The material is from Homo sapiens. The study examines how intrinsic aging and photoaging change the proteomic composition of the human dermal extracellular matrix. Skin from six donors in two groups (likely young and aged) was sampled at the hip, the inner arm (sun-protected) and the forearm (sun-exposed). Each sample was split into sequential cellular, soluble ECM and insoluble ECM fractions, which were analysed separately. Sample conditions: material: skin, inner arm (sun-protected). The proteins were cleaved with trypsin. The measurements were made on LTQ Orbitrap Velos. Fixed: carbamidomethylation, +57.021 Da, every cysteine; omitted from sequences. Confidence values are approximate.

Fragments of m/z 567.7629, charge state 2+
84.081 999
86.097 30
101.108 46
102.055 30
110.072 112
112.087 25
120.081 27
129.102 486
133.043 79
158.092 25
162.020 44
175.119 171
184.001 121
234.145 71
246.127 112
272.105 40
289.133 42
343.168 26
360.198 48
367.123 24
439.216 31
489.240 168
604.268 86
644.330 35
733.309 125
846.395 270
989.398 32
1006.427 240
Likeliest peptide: KCLEDENAR
Conf.: secure
Alternative assignments: none found
PTMs: only the fixed ones
Formula: C44H75N15O18S
Monoisotopic mass: 1133.5135 Da
Intensity explained: 70%
Cleavages seen: 7 of 8
From protein: Desmoplakin (DSP, P15924)
Precursor neutral mass: 1133.511 Da
Matched peaks: 84.08 = immonium K-NH3; 86.10 = immonium L/I; 101.11 = a1+; 102.06 = immonium E; 112.09 = immonium R-NH3; 133.04 = immonium C(cam); 158.09 = y1-NH3+; 175.12 = y1+; 272.11 = b2-NH3+; 289.13 = b2+; 343.17 = y3-NH3+; 360.20 = y3+; 489.24 = y4+; 604.27 = y5+; 733.31 = y6+; 846.40 = y7+; 989.40 = y8-NH3+; 1006.43 = y8+